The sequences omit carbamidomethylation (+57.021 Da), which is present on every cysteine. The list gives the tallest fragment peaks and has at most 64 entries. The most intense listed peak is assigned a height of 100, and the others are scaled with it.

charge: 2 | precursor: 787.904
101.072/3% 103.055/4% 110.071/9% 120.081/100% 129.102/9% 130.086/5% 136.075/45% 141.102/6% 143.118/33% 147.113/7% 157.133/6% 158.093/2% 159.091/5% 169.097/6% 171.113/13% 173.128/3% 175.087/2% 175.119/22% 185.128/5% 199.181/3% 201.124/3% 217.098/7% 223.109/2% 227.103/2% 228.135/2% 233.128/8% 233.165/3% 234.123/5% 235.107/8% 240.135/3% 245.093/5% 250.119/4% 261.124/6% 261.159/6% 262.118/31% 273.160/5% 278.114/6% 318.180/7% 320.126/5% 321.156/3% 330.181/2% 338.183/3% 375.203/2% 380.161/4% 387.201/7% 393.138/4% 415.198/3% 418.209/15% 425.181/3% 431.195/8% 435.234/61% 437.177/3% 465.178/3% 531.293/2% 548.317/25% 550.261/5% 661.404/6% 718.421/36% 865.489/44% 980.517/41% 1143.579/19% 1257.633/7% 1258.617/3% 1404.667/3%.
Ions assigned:
- y1, 175.12
- y2, 338.18
- y3, 435.23
- y4, 548.32
- y5, 661.40
- y6, 718.42
- y7, 865.49
- y8, 980.52
- y9, 1143.58
- y10, 1257.63
- b2, 171.11
- b3, 318.18
- y1-17, 158.09
- y2-17, 321.16
- y3-17, 418.21
- y4-17, 531.29
- b4-17, 415.20
- a2, 143.12
- PY-28 internal, 233.13
- IF-28 internal, 233.17
- FN-28 internal, 234.12
- NY-28 internal, 250.12
- PY internal, 261.12
- IF internal, 261.16
- FN internal, 262.12
- NY internal, 278.11
- DFG internal, 320.13
- IFN internal, 375.20
- NYD internal, 393.14
- FNY internal, 425.18
- immonium F, 120.08
- immonium Y, 136.08
Sequence: GIFNYDFGLLPYR
Probability correct: 99%
PTMs: none
Chemical formula: C77H107N17O19
Monoisotopic mass: 1573.7929 Da
Explained intensity: 79%
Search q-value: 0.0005
Measured neutral mass: 1573.793 Da
Stretches of unproven order: G1-I2

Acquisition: The sample was taken from Saccharomycopsis capsularis. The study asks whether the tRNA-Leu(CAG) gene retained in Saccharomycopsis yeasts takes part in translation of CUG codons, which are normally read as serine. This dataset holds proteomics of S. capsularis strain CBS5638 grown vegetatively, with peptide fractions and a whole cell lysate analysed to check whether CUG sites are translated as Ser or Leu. Experimental condition: strain: CBS5638; material: cells; time: 3 days (vegetative growth); medium: YPD agar. Protease: trypsin. For these measurements the instrument was Q Exactive. Fragments with a clear isotope pattern were recalculated as singly charged ions.